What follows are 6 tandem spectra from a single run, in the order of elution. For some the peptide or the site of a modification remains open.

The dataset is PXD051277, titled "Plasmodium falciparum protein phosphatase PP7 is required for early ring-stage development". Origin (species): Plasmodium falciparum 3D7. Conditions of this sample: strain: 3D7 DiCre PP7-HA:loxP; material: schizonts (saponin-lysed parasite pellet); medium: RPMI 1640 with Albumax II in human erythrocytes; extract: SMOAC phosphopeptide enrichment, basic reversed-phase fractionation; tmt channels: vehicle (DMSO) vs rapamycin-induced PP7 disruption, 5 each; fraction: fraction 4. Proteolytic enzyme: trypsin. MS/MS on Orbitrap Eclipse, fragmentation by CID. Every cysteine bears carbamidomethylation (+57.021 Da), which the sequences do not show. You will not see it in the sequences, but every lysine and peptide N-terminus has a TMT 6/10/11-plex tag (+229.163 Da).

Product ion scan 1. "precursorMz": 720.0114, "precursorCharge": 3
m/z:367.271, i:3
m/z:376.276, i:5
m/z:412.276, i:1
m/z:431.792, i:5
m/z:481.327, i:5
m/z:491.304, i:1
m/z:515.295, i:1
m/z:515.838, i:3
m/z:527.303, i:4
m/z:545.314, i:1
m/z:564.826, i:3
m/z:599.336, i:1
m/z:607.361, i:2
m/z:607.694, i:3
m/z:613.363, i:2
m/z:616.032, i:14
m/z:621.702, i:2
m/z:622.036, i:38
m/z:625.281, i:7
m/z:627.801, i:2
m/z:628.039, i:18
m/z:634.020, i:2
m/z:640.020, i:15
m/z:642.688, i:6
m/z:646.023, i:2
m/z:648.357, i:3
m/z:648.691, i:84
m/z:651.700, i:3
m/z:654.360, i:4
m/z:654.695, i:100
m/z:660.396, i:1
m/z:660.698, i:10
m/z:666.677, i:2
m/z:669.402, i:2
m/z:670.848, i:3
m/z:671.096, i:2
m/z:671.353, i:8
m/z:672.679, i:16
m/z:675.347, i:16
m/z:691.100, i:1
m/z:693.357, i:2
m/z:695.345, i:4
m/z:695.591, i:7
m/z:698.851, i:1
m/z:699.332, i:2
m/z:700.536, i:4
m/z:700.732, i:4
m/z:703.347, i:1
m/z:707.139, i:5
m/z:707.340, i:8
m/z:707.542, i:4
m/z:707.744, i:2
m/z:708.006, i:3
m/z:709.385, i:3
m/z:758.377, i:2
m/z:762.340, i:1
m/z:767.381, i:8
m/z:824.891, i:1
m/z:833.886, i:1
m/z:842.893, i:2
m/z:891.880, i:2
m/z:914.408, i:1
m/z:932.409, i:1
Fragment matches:
376.276 → y1 +K
367.271 → y2++ +K
431.792 → y3++ +E
481.327 → y4++ +V
564.826 → y5++ +S[Phospho]
698.851 → y7++ +TS[Phospho]
767.381 → y8++ +H
824.891 → y9++ +D
625.281 → b3 +S[Phospho]LD
762.340 → b4 +H
891.880 → b10++
515.838 → y5-H3PO4++
599.336 → y6-H3PO4++
758.377 → y8-H2O++
412.276 → b2-H3PO4
527.303 → b3-H3PO4
932.409 → b6-H3PO4
842.893 → b10-H3PO4++
Assignment: S[Phospho]LDHTS[Phospho]S[Phospho]VEKK (confidence 0.85)
Mods: phosphorylation on S1, phosphorylation on S6 and phosphorylation on S7 | Monoisotopic mass: 2157.0130 Da

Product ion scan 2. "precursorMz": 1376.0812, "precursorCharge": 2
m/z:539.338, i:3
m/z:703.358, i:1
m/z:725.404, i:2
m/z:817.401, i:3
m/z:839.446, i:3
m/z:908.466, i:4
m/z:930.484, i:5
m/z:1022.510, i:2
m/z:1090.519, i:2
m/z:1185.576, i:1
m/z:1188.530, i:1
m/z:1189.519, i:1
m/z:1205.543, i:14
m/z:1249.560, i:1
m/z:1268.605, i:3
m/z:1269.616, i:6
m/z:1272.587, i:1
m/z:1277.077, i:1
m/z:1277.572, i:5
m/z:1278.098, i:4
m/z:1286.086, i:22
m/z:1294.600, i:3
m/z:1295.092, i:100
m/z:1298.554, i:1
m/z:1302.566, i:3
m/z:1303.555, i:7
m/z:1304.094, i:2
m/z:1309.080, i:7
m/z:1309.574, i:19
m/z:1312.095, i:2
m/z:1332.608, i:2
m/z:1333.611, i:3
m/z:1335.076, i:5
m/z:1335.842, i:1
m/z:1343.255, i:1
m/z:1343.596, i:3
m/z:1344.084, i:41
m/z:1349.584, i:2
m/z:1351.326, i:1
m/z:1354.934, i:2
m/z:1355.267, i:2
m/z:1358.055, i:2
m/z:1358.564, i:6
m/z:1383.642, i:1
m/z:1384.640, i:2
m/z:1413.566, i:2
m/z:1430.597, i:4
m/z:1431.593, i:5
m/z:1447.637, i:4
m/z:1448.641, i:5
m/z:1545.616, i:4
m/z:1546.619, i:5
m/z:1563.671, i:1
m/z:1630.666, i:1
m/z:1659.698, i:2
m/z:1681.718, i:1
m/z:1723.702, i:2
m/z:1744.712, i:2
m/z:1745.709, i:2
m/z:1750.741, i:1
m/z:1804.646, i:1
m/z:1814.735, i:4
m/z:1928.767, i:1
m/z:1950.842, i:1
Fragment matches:
539.338 → y2 +YK
725.404 → y4 +GE
839.446 → y5 +N
1430.597 → y9
1545.616 → y10 +D
703.358 → b5
817.401 → b6 +N
930.484 → b7 +I
1090.519 → b8 +C
1205.543 → b9 +D
1630.666 → b12 +DM[Oxidation]Y
1744.712 → b13 +N
908.466 → y6-H3PO4
1022.510 → y7-H3PO4
1185.576 → y8-H3PO4
1332.608 → y9-H3PO4
1413.566 → y9-NH3
1447.637 → y10-H3PO4
1302.566 → b10-H2O
1333.611 → y9-H3PO4 isotope
1431.593 → y9 isotope
1448.641 → y10-H3PO4 isotope
1546.619 → y10 isotope
1745.709 → b13 isotope
Assignment: SNASNNICDDM[Oxidation]YNS[Phospho]NGEYK isolated at M+1 (confidence 0.99)
Mods: oxidation on M11 and phosphorylation on S14 | Monoisotopic mass: 2749.1403 Da

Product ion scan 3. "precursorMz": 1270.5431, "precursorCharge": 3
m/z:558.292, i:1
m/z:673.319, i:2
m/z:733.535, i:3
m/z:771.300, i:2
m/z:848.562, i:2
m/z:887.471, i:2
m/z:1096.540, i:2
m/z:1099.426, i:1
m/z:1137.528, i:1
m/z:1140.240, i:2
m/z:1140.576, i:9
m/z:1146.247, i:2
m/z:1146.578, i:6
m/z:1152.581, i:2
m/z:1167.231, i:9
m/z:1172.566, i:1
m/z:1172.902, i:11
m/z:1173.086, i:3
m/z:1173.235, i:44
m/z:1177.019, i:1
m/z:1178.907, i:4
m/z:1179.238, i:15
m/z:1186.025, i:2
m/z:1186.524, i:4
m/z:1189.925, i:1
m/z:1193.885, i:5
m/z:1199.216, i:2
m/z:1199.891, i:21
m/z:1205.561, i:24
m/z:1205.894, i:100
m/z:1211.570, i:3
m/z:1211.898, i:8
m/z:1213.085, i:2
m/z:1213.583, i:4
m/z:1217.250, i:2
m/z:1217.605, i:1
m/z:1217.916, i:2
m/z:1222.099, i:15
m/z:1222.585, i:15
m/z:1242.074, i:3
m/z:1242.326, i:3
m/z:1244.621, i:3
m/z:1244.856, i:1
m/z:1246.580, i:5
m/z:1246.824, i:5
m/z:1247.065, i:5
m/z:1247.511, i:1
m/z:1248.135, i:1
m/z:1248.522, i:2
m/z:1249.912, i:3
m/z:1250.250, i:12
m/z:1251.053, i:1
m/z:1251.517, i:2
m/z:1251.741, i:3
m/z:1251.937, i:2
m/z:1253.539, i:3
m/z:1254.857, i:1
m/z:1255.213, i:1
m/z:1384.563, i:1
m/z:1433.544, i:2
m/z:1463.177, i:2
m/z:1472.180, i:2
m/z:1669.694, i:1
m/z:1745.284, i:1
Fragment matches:
733.535 → y2 +KK
848.562 → y3 +D
1244.621 → y6 +S[Phospho]ND
887.471 → y9++ +GKD
771.300 → b4
558.292 → b3-H3PO4
673.319 → b4-H3PO4
Assignment: NMT[Phospho]DEES[Phospho]NVIS[Phospho]MSEGKDS[Phospho]NDDKK (confidence 0.35); NMT[Phospho]DEES[Phospho]NVISMS[Phospho]EGKDS[Phospho]NDDKK (confidence 0.30); NMT[Phospho]DEESNVIS[Phospho]MS[Phospho]EGKDS[Phospho]NDDKK (confidence 0.20)
The doubt is over which residue is modified.

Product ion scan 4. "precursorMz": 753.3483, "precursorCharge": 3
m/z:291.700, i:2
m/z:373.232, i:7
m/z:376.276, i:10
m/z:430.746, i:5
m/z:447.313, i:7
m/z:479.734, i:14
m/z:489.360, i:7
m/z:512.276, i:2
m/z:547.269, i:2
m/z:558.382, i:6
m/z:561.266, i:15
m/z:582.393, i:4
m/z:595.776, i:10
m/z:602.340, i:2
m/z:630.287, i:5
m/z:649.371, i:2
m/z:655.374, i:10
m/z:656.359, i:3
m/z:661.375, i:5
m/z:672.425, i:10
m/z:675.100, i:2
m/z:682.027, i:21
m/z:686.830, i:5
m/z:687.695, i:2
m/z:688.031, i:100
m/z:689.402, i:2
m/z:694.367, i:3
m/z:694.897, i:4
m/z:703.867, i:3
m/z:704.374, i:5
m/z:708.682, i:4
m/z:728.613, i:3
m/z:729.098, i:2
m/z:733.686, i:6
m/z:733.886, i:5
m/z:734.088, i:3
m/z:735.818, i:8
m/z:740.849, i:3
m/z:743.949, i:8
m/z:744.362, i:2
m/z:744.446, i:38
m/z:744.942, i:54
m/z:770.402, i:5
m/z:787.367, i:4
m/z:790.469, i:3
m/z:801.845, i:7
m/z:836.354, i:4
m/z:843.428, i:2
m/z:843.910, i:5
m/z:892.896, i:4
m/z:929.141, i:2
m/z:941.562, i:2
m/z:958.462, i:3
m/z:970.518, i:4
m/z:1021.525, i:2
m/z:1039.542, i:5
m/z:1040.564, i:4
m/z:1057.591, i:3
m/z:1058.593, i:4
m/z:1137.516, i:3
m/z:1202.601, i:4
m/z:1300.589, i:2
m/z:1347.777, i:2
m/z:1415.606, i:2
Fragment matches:
376.276 → y1 +K
489.360 → y2 +L
656.359 → y3 +S[Phospho]
770.402 → y4 +N
970.518 → y6 +SI
1137.516 → y7 +S[Phospho]
1300.589 → y8 +Y
1415.606 → y9 +D
843.428 → b4
958.462 → b5 +D
479.734 → b5++
561.266 → b6++ +Y
801.845 → b10++
558.382 → y3-H3PO4
672.425 → y4-H3PO4
1039.542 → y7-H3PO4
1202.601 → y8-H3PO4
740.849 → y10-H3PO4++
582.393 → b3-H3PO4
291.700 → b3-H3PO4++
373.232 → b4-H3PO4++
430.746 → b5-H3PO4++
512.276 → b6-H3PO4++
595.776 → b7-H3PO4++
735.818 → b9-H2O++
836.354 → b11-H3PO4++
892.896 → b12-H3PO4++
Assignment: RIT[Phospho]YDYS[Phospho]SINS[Phospho]LK (confidence 0.95)
Mods: phosphorylation on T3, phosphorylation on S7 and phosphorylation on S11 | Monoisotopic mass: 2257.0240 Da

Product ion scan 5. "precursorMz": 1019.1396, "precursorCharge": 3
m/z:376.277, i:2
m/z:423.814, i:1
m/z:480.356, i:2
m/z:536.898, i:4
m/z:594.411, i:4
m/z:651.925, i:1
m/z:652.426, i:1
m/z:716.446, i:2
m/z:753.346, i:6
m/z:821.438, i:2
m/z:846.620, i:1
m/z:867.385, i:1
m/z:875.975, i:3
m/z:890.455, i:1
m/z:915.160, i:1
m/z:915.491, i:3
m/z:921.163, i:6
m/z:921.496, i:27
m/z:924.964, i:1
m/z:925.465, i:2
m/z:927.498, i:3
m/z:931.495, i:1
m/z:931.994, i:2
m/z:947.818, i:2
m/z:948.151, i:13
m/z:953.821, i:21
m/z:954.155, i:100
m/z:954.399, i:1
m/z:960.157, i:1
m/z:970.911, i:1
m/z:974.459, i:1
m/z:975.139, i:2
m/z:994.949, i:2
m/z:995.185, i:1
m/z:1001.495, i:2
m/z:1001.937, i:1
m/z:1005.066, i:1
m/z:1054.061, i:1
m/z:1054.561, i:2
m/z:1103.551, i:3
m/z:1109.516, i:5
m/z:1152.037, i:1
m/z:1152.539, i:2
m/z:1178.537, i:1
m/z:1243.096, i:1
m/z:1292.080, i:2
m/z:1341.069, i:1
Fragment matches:
376.277 → y1 +K
846.620 → y3 +IK
423.814 → y3++
480.356 → y4++ +I
536.898 → y5++ +I
594.411 → y6++ +D
651.925 → y7++ +D
716.446 → y8++ +E
890.455 → y10++ +S[Phospho]T[Phospho]
1152.037 → y14++
753.346 → b4
867.385 → b5 +N
1109.516 → b7 +LE
924.964 → y11-H3PO4++
1178.537 → b8-H3PO4
652.426 → y7++ isotope
925.465 → y11-H3PO4++ isotope
1152.539 → y14++ isotope
Assignment: NYMDNLES[Phospho]S[Phospho]T[Phospho]EDDIIIKK (confidence 0.90)
Mods: phosphorylation on S8, phosphorylation on S9 and phosphorylation on T10 | Monoisotopic mass: 3054.3920 Da

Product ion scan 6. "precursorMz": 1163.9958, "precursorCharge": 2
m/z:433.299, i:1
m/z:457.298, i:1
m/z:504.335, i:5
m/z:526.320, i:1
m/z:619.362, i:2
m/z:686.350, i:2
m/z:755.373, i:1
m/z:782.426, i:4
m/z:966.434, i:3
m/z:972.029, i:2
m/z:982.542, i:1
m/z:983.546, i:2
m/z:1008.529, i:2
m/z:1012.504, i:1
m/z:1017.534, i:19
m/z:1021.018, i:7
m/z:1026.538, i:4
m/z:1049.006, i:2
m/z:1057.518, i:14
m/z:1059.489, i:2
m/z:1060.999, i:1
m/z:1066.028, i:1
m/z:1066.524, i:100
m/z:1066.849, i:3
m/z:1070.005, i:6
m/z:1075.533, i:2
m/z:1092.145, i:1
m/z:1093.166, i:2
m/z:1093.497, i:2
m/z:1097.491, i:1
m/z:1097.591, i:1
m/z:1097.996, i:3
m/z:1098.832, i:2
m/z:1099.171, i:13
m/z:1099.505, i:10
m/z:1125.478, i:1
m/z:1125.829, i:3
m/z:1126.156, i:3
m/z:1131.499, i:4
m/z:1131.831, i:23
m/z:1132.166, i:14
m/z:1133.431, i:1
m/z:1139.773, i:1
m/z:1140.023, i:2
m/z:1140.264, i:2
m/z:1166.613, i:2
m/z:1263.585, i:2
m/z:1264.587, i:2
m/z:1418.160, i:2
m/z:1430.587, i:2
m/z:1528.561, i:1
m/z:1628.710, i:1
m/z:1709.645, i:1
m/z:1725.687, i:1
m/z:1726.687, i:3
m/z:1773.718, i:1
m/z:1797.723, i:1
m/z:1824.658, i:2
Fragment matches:
433.299 → y2 +GK
504.335 → y3 +A
619.362 → y4 +D
782.426 → y5 +Y
982.542 → y7 +SI
1263.585 → y9 +S[Phospho]N
457.298 → b2 +NL
526.320 → b3-H3PO4
686.350 → b4-H3PO4
966.434 → b6-H3PO4
1133.431 → b7-H3PO4
1725.687 → b12-H3PO4
1264.587 → y9 isotope
Assignment: NLS[Phospho]CS[Phospho]LS[Phospho]NSIYDAGK (confidence 0.85)
Mods: phosphorylation on S3, phosphorylation on S5 and phosphorylation on S7 | Monoisotopic mass: 2325.9760 Da